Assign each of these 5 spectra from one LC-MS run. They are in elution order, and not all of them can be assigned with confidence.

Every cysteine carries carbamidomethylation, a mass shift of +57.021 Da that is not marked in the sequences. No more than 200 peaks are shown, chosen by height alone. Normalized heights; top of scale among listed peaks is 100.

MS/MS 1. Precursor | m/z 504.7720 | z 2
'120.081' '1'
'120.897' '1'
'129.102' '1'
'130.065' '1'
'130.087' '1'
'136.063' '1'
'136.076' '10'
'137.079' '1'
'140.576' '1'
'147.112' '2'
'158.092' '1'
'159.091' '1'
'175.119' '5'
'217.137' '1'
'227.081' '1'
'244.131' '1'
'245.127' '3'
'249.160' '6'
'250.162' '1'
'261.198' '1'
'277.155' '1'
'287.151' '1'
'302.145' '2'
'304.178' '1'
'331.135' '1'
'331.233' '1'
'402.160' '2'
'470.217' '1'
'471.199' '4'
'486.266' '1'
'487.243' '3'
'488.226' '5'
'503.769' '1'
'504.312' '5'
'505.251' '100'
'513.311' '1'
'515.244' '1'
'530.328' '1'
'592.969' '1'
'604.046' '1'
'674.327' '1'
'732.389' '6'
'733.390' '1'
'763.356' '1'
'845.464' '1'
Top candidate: unassigned

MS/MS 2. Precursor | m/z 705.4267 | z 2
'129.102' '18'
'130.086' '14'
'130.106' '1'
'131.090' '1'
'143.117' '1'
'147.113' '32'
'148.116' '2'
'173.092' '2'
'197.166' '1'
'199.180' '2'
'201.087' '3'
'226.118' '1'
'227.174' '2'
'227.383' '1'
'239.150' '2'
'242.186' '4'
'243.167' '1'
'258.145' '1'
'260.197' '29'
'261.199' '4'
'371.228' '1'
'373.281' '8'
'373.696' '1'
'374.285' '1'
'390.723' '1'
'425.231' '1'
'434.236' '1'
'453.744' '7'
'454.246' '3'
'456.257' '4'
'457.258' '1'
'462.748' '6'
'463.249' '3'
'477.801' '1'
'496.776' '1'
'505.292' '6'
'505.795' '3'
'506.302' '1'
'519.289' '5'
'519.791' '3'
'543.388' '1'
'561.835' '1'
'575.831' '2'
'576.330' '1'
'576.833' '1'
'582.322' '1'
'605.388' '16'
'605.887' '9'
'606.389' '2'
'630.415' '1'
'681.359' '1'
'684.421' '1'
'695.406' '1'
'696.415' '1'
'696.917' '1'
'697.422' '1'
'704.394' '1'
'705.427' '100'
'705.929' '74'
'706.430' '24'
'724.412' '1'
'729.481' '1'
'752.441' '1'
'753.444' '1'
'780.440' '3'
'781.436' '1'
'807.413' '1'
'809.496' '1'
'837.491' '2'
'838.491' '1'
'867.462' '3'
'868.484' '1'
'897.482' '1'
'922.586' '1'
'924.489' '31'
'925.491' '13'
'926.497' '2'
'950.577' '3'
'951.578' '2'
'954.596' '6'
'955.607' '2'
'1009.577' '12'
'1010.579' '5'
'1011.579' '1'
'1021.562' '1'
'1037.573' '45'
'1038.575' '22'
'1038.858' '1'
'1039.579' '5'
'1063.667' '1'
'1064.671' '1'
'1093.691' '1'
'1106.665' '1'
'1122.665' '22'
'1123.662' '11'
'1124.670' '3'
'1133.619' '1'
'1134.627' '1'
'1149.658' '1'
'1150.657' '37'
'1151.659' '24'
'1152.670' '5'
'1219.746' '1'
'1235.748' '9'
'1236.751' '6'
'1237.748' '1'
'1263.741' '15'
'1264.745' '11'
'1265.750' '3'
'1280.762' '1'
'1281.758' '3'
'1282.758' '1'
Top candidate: unassigned

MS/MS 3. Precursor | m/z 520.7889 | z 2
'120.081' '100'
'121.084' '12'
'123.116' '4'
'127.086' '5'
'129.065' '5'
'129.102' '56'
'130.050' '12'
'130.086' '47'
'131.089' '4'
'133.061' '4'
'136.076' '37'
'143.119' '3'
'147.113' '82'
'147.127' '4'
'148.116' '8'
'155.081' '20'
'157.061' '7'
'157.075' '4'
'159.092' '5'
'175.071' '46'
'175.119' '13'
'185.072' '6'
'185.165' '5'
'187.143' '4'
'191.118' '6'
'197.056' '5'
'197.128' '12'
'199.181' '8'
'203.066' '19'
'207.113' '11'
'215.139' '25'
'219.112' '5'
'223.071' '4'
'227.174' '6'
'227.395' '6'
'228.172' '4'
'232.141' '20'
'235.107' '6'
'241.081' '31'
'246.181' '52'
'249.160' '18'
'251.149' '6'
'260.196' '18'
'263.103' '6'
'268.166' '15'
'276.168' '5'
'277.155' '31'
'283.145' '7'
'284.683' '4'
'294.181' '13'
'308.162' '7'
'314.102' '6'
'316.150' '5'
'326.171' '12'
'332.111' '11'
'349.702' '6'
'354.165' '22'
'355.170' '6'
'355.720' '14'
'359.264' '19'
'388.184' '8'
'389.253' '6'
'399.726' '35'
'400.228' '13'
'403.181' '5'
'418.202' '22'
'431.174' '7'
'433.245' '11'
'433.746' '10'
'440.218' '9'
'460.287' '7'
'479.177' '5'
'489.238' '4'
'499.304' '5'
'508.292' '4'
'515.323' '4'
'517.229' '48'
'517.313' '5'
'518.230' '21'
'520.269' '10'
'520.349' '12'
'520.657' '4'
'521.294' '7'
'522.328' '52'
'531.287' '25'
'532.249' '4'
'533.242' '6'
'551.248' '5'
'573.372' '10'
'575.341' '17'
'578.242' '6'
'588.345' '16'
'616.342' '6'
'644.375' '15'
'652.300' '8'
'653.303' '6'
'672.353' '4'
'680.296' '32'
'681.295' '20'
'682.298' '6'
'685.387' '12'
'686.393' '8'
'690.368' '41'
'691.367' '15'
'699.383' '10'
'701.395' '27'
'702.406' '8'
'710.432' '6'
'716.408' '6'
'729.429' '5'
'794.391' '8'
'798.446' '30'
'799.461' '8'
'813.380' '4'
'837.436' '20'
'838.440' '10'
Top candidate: ELPGLIADGR
Assignment confidence: 0.90
Explained peaks:
175.12 → y1
215.14 → a2
232.14 → y2
399.73 → y8 2+
400.23 → y8 2+ M+1
418.20 → y4
531.29 → y5
644.38 → y6
701.40 → y7
798.45 → y8

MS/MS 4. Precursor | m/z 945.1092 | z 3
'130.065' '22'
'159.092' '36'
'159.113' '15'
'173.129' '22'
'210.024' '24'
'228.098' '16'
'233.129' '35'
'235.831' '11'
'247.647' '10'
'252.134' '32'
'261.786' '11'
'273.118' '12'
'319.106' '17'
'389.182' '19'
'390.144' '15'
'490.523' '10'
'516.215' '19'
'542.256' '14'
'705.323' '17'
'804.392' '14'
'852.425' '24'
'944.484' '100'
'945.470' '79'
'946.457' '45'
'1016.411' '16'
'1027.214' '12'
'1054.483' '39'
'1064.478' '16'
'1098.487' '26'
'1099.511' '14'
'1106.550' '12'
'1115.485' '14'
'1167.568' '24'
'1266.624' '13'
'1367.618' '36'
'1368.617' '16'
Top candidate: unknown

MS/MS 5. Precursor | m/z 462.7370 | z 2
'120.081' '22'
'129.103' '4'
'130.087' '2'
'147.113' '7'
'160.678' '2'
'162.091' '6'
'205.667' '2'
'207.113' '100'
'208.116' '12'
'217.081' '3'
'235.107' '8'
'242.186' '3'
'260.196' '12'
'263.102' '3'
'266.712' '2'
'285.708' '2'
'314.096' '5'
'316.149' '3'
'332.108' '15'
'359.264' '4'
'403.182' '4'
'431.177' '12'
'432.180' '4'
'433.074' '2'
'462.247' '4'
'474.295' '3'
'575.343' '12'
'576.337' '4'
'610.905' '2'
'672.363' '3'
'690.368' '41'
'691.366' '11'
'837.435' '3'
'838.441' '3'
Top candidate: unidentified

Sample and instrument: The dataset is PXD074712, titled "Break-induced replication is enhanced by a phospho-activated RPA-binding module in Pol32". Species in the dataset: Escherichia coli and Saccharomyces cerevisiae. Sample conditions: material: recombinant Trx-Pol32 RBM (aa 248-264) fusion protein expressed in E. coli; treatment: in vitro kinase reaction with TAP-tagged Cdc7. Enzyme: trypsin. Measured on Orbitrap Exploris 480 (HCD).